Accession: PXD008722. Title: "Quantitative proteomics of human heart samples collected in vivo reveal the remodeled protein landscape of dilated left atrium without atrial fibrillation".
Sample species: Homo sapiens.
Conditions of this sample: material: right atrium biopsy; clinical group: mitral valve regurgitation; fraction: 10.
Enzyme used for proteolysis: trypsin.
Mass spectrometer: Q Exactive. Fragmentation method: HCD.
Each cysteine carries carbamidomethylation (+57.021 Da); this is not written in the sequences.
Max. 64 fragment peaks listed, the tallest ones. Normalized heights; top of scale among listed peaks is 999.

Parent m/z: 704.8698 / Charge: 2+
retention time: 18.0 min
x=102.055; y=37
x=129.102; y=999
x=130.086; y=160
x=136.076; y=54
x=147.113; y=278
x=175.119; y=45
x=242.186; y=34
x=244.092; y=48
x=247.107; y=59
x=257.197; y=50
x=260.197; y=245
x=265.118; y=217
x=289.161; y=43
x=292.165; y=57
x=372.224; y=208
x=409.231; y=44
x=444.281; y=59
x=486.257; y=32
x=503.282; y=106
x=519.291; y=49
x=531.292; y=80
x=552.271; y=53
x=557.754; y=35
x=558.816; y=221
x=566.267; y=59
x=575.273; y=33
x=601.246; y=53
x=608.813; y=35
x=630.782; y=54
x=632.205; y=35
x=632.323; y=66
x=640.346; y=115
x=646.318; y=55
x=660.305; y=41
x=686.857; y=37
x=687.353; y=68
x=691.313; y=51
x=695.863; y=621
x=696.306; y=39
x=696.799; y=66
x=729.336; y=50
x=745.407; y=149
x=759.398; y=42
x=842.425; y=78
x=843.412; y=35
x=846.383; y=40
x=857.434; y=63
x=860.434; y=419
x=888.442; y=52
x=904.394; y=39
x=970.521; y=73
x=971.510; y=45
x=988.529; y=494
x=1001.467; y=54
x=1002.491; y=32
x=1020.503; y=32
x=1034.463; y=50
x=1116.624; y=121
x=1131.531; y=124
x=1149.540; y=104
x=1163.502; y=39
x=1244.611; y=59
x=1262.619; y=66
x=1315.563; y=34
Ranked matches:
1. EYKKDLENEIK [99%]
Elemental formula: C62H101N15O22; Monoisotopic mass: 1407.7246 Da; Precursor error: +0.3 ppm; Explained intensity: 82%; Backbone bonds with an ion: 10 of 10; Source protein: Nebulette (NEBL, O76041); Location: 411-421; Taxon: Homo sapiens; Neutral mass: 1407.725 Da; Order not shown by the fragments: none
Fragment annotation: 129.10 y1-H2O, 695.86 prec-H2O²⁺, 988.53 y8, 860.43 y7, 147.11 y1, 260.20 y2, 558.82 y9²⁺, 265.12 a2, 372.22 internal KKD, 130.09 y1-NH3, 745.41 y6, 1131.53 b9-H2O, 1116.62 y9, 640.35 y10²⁺, 503.28 y4, 1149.54 b9, 531.29 b4-H2O, 842.43 y7-H2O, 970.52 y8-H2O, 632.32 y5, 1262.62 b10, 1244.61 b10-H2O, 566.27 b9-H2O²⁺, 292.17 internal YK, 646.32 b5-H2O, 136.08 imm. Y, 888.44 b7-H2O, 257.20 internal KK, 244.09 internal EN, 971.51 y8-NH3, 759.40 b6-H2O, 102.06 a1, 843.41 y7-NH3, 242.19 y2-H2O, 575.27 b9²⁺, 1020.50 b8, 486.26 y4-NH3, 1002.49 b8-H2O